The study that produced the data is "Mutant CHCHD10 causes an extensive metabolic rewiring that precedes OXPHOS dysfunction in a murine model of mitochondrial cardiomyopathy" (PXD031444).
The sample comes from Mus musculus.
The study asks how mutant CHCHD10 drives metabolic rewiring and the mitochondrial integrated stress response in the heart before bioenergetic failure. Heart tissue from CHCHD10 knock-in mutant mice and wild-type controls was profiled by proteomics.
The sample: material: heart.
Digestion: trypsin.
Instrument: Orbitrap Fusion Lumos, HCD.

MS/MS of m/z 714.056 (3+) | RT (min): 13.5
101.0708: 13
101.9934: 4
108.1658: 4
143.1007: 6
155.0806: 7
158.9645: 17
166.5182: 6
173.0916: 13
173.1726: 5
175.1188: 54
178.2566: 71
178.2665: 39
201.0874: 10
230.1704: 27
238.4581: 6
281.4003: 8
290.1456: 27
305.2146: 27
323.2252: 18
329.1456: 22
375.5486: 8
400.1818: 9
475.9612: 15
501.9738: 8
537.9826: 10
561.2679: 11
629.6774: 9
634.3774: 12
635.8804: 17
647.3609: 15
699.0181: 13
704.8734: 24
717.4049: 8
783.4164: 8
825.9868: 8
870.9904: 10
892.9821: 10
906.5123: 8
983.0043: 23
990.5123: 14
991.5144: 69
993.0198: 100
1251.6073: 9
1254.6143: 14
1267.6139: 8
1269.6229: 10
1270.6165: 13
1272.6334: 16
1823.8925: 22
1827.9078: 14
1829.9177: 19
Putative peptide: AEQAEADK(+304.21)K(+304.21)AAEDR
How sure: probable, 85%
Other contenders: none
Mods: a TMTpro tag on K8 and a TMTpro tag on K9
Monoisotopic mass: 2139.1417 Da
Bond coverage: 6 of 13
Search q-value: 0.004
Protein's organism: Mus musculus
Fragment annotation:
175.1188: y1
290.1456: y2
561.2679: y5
870.9904: y10++
906.5123: y11++
647.3609: y12+++
201.0874: b2
329.1456: b3
400.1818: b4
173.0916: a2
101.0708: imm Q
305.2146: intact tag